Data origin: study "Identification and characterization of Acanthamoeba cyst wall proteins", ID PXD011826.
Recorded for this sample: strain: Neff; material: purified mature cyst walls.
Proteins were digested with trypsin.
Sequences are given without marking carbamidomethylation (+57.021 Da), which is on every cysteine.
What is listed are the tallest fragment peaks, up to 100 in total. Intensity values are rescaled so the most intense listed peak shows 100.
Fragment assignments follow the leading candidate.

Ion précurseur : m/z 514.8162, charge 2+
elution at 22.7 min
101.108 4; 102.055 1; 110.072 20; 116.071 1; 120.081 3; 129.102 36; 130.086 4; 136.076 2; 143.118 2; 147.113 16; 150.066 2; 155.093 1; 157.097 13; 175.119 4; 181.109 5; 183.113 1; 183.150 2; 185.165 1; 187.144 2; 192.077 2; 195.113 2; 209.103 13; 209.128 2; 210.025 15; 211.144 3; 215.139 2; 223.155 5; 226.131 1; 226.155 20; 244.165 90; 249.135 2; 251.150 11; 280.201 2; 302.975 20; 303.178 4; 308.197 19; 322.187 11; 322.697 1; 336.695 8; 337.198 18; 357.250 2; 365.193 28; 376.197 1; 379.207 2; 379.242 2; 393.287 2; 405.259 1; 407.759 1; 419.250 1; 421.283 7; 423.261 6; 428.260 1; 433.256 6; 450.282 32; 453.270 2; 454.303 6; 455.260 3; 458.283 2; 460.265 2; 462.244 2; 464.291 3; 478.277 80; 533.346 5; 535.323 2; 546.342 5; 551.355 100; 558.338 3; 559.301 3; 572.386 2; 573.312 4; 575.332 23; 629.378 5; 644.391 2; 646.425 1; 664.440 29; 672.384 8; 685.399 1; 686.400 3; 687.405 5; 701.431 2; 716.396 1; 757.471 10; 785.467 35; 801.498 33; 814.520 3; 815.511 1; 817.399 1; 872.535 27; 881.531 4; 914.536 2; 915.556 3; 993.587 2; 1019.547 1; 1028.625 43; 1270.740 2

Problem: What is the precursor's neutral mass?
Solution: With 1.00728 as the proton mass, (m/z − 1.00728) × 2 = 1027.618 Da.

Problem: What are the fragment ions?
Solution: 147.113 -> y1+ +K, 244.165 -> y2+ +P, 357.250 -> y3+ +L, 454.303 -> y4+ +P, 551.355 -> y5+ +P, 664.440 -> y6+ +L, 801.498 -> y7+ +H, 872.535 -> y8+ +A, 157.097 -> b2+ +GV, 365.193 -> b4+ +AH, 478.277 -> b5+ +L, 575.332 -> b6+ +P, 672.384 -> b7+ +P, 336.695 -> b7++, 785.467 -> b8+ +L, 130.086 -> y1-NH3+, 226.155 -> y2-H2O+, 428.260 -> y8-NH3++, 460.265 -> b5-H2O+, 129.102 -> a2+, 337.198 -> a4+, 450.282 -> a5+, 644.391 -> a7+, 757.471 -> a8+, 1028.625 -> precursor+, 181.109 -> int AH-CO, 183.150 -> int LP-CO, 195.113 -> int PP, 209.103 -> int AH, 211.144 -> int LP, 223.155 -> int HL-CO, 251.150 -> int HL, 308.197 -> int LPP, 322.187 -> int AHL, 421.283 -> int LPPL, 101.108 -> imm. K, 110.072 -> imm. H

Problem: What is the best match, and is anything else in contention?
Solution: {"GVAHLPPLPK": 0.99}